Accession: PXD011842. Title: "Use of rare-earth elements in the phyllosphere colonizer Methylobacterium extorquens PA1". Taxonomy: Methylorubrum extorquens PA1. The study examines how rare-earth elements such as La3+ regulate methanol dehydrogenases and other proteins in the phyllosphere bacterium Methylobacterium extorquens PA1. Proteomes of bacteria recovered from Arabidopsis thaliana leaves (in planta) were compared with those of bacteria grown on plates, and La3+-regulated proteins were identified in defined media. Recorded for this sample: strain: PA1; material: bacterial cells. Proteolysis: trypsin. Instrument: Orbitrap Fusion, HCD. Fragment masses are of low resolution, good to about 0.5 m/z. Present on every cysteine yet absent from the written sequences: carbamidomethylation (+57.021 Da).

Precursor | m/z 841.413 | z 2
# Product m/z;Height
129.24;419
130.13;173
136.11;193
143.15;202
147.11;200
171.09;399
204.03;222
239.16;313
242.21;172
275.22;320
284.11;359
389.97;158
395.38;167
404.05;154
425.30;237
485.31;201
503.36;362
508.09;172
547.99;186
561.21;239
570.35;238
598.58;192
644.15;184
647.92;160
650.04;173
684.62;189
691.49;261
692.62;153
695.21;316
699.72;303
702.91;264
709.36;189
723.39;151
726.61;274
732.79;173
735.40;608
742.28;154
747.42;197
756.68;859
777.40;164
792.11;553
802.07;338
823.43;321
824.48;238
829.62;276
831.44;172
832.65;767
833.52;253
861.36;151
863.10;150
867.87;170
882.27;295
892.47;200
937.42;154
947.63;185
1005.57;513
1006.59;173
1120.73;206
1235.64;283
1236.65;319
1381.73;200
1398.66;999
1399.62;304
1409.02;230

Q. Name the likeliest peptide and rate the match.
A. VAIYDDNRPFSEAGK
Confidence in the match: very strong
Other contenders: none found

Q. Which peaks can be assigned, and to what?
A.
- 1398.66: y12
- 756.68: y13²⁺
- 832.65: precursor-H2O²⁺
- 735.40: y7
- 792.11: y14²⁺
- 1005.57: y9
- 171.09: b2
- 503.36: y9²⁺
- 284.11: b3
- 275.22: y3
- 1399.62: y12 13C
- 699.72: y12²⁺
- 1235.64: y11
- 204.03: y2
- 143.15: a2
- 147.11: y1
- 747.42: y13-H2O²⁺
- 136.11: imm Y
- 947.63: b8
- 1006.59: y9 13C

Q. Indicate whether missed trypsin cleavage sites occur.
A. No missed sites.

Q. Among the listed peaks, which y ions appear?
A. y1, y2, y3, y7, y9, y11, y12, y13 and y14.

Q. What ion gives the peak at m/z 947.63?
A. It is b8 at m/z 947.63: the first 8 residues (VAIYDDNR), charge 1+.

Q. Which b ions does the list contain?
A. b2, b3 and b8.